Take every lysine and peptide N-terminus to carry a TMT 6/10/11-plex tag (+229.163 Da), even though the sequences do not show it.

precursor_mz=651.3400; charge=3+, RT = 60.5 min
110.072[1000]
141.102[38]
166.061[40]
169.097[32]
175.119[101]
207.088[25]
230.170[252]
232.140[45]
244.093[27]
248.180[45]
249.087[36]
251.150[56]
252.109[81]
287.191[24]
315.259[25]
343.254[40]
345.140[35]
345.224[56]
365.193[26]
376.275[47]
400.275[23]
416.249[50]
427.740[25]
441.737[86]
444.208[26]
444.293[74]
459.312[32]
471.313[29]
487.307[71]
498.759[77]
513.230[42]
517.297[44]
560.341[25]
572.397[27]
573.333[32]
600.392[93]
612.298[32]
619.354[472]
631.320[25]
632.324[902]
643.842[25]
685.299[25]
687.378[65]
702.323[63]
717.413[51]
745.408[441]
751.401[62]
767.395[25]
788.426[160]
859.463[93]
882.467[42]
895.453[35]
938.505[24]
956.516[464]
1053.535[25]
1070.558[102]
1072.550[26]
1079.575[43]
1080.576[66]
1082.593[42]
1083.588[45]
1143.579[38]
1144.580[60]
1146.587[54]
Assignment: WTDIHNPATNEVIGR, probability 0.99
Modifications: only the fixed ones
Elemental formula: C83[13C]4H135N24[15N]O26
Bonds covered: 14 of 14
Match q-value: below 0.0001
Order not shown by the fragments: none
Fragment matches: [(175.119, "y1"), (232.140, "y2"), (345.224, "y3"), (444.293, "y4"), (573.333, "y5"), (687.378, "y6"), (788.426, "y7"), (859.463, "y8"), (956.516, "y9"), (1070.558, "y10"), (416.249, "b1"), (517.297, "b2"), (632.324, "b3"), (745.408, "b4"), (882.467, "b5"), (441.737, "b5++"), (498.759, "b6++"), (938.505, "y9-H2O"), (1053.535, "y10-NH3"), (1146.587, "b8-H2O"), (717.413, "a4"), (141.102, "internal-PA-CO"), (169.097, "internal-PA"), (244.093, "internal-NE"), (251.150, "internal-IH"), (252.109, "internal-HN"), (345.140, "internal-TNE"), (365.193, "internal-IHN"), (444.208, "internal-TNEV"), (513.230, "internal-PATNE"), (612.298, "internal-PATNEV"), (110.072, "imm(H)"), (230.170, "cleaved tag")]

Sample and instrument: The biological material was derived from Equus caballus. The peptides come from proteins digested with trypsin. The instrument used was Q Exactive HF.